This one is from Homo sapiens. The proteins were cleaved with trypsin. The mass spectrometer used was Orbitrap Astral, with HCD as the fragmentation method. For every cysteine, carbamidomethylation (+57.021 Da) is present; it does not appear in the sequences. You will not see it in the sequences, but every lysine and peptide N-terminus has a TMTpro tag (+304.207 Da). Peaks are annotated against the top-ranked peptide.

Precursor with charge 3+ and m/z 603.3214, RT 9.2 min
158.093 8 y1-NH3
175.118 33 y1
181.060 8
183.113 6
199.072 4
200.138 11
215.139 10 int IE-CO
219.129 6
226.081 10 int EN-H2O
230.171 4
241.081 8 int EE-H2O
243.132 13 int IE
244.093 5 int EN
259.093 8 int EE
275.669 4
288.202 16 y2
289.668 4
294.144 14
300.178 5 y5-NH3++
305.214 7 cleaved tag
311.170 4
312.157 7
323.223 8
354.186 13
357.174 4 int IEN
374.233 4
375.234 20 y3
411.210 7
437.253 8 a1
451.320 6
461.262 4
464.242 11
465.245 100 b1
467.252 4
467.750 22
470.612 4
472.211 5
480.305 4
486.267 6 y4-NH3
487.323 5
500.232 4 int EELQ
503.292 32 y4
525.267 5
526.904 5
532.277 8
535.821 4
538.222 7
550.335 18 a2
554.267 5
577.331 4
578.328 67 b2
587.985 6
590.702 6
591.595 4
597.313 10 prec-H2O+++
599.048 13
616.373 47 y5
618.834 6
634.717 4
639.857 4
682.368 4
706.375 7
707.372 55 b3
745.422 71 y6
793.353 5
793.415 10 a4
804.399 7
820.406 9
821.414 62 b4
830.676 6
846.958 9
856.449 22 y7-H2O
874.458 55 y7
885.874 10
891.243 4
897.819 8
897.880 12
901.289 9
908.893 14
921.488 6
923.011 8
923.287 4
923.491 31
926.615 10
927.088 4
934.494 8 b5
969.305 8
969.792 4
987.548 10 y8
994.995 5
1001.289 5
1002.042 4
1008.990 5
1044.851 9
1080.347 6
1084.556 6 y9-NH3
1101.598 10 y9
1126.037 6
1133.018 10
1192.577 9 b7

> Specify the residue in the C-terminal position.
R = arginine.

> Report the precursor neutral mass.
1806.942 Da; that is (m/z − 1.00728) times 3.

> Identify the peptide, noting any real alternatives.
CIENLEELQSLR
Posterior probability: 0.99
Not ruled out: n/a

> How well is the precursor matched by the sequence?
The deviation from the calculated m/z of 603.3230 is -2.6 ppm.

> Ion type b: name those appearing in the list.
b1, b2, b3, b4, b5 and b7.

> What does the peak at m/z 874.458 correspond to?
m/z 874.458 is assigned as y7, that is, the last 7 residues (EELQSLR), charge 1+.

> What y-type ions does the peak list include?
y1, y2, y3, y4, y5, y6, y7, y8 and y9.